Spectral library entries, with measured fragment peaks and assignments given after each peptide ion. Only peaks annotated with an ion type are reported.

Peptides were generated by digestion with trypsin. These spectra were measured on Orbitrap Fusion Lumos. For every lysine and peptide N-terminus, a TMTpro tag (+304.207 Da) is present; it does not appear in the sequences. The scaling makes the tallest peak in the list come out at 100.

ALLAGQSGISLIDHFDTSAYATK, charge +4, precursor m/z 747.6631
136.075|48% "immonium Y"
276.687|7% "y2++"
305.214|8% "cleaved tag"
376.250|12% "b1"
451.318|67% "y1"
489.334|36% "b2"
552.365|100% "y2"
602.417|64% "b3"
605.392|12% "y3-H2O"
623.403|48% "y3"
673.454|36% "b4"
730.476|18% "b5"
786.469|16% "y4"
840.976|8% "b14++"
858.533|12% "b6"
914.515|7% "b15++"
972.026|13% "b16++"
1002.584|10% "b8"
1057.060|22% "b18-H2O++"
1092.581|21% "b19-H2O++"
1101.584|12% "b19++"
Match probability: 0.99

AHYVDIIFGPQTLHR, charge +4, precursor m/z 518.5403
120.080|10% "immonium F"
136.075|10% "immonium Y"
175.119|10% "y1"
257.158|10% "b2++"
312.177|5% "y2"
338.690|17% "b3++"
376.214|4% "y6++"
376.251|9% "b1"
388.224|8% "b4++"
425.261|5% "y3"
445.737|100% "b5++"
502.279|19% "b6++"
513.309|21% "b2"
526.308|17% "y4"
558.820|4% "b7++"
637.339|6% "y5-NH3"
654.367|8% "y5"
751.418|6% "y6"
808.438|10% "y7"
890.467|5% "b5"
955.508|7% "y8"
Match probability: 0.99

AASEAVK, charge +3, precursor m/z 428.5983
199.071|6% "internal SE-H2O"
217.081|2% "internal SE"
275.697|2% "y2++"
305.214|6% "cleaved tag"
348.256|3% "a1"
376.251|19% "b1"
419.293|2% "a2"
434.293|1% "y1-NH3"
447.288|26% "b2"
451.319|100% "y1"
506.324|3% "a3"
516.309|27% "b3-H2O"
534.320|24% "b3"
550.388|26% "y2"
621.424|7% "y3"
635.367|11% "a4"
645.352|8% "b4-H2O"
663.362|67% "b4"
706.405|4% "a5"
716.388|2% "b5-H2O"
734.399|30% "b5"
Match probability: 0.99

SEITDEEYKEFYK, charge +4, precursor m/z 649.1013
120.081|19% "immonium F"
136.076|44% "immonium Y"
217.081|13% "internal TD"
245.076|19% "internal DE"
259.092|7% "internal EE"
305.214|41% "cleaved tag"
307.695|8% "y2++"
346.123|9% "internal TDE"
392.246|9% "b1"
451.319|81% "y1"
521.288|89% "b2"
562.351|21% "internal KE"
596.372|19% "y2-H2O"
606.378|12% "a3"
614.383|100% "y2"
634.372|75% "b3"
661.902|25% "y5++"
717.410|10% "b4-H2O"
725.414|28% "internal EYK"
735.420|37% "b4"
743.433|19% "y6++"
761.450|28% "y3"
850.446|51% "b5"
852.452|15% "b9++"
854.457|8% "internal EEYK"
872.481|9% "y8++"
890.492|19% "y4"
916.973|16% "b10++"
979.488|26% "b6"
1108.531|34% "b7"
Match probability: 0.99